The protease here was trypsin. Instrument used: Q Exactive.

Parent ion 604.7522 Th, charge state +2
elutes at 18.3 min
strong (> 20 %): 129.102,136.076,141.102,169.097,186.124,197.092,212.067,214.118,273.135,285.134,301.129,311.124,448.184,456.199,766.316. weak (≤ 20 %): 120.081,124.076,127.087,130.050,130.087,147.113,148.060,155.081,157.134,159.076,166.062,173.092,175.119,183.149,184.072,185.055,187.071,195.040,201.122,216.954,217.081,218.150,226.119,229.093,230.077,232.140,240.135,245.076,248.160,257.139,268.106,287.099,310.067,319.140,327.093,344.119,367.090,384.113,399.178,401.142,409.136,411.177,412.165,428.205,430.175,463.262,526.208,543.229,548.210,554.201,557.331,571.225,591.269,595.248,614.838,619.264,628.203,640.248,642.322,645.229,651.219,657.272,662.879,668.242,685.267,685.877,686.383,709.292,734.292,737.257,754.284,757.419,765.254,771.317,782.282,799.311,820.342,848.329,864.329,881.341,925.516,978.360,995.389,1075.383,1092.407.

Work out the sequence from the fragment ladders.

The precursor has m/z 604.7522 and charge 2+, which gives a neutral mass of 1207.490 Da.

We read the y series from the C-terminus, starting from water plus a proton (19.018):
y1 148.060: +129.042 = E
y2 311.124: +163.064 = Y
y3 448.184: +137.060 = H
y4 595.248: +147.064 = F
y5 709.292: +114.044 = N
y6 766.316: +57.024 = G
y7 881.341: +115.025 = D
y8 995.389: +114.048 = N
Whole peptide (MH+) minus the last y ion: 213.11 = a gap consistent with G + R, or N + V

These steps get as far as [213.11]NDGNFHYE, leaving the gaps open.

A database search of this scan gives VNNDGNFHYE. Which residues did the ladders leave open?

The gap of 213.11 is VN, calculated 213.111.
Whole peptide: calculated 1207.489 Da, measured 1207.490.

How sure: high
Annotated peaks: 120.081 = imm(F) | 130.050 = y1-H2O | 136.076 = imm(Y) | 148.060 = y1 | 186.124 = a2 | 197.092 = b2-NH3 | 214.118 = b2 | 287.099 = NDG internal | 311.124 = y2 | 319.140 = GNF internal | 344.119 = NND internal | 399.178 = NFH internal | 401.142 = NNDG internal | 430.175 = y3-H2O | 448.184 = y3 | 456.199 = GNFH internal | 595.248 = y4 | 709.292 = y5 | 766.316 = y6 | 881.341 = y7 | 978.360 = y8-NH3 | 995.389 = y8 | 1092.407 = y9-NH3